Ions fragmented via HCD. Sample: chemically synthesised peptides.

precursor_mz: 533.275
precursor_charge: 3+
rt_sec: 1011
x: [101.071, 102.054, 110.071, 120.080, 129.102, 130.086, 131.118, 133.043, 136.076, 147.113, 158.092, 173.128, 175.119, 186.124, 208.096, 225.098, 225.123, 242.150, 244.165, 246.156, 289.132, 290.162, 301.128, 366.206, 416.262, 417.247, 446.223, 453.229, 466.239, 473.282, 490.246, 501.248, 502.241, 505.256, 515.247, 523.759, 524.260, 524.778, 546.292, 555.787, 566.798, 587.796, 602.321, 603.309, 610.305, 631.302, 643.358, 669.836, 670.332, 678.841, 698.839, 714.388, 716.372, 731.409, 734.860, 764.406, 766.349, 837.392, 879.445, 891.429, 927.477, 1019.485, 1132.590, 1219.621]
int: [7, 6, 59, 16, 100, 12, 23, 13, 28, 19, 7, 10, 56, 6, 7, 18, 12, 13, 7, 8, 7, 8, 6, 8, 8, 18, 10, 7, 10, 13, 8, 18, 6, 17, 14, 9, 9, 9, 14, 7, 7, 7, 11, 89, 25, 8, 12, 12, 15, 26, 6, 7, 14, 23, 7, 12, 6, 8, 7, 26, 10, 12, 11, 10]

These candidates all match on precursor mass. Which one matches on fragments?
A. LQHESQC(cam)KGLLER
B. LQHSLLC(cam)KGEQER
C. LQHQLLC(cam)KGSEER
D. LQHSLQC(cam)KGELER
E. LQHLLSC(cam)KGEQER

Option D: LQHSLQC(cam)KGELER. Matched b and y ions stand at 6 for A, 10 for B, 6 for C, 17 for D and 5 for E.

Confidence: 0.99
Peak assignments:
y(1): 175.12
y(3): 417.25
y(4): 546.29
y(5): 603.31
y(6): 731.41
y(6) 2+: 366.21
y(7): 891.43
y(7) 2+: 446.22
y(8): 1019.49
y(9): 1132.59
y(9) 2+: 566.80
y(10): 1219.62
y(10) 2+: 610.31
y(11) 2+: 678.84
b(2): 242.15
b(4): 466.24
b(5) 2+: 290.16
y(1)-NH3: 158.09
y(6)-NH3: 714.39
y(8)-H2O 2+: 501.25
y(11)-H2O 2+: 669.84
y(11)-NH3 2+: 670.33
b(2)-NH3: 225.12
internal KG: 186.12
internal HS: 225.10
internal C(cam)K: 289.13
Imm-Q: 101.07
Imm-E: 102.05
Imm-H: 110.07
Imm-C(cam): 133.04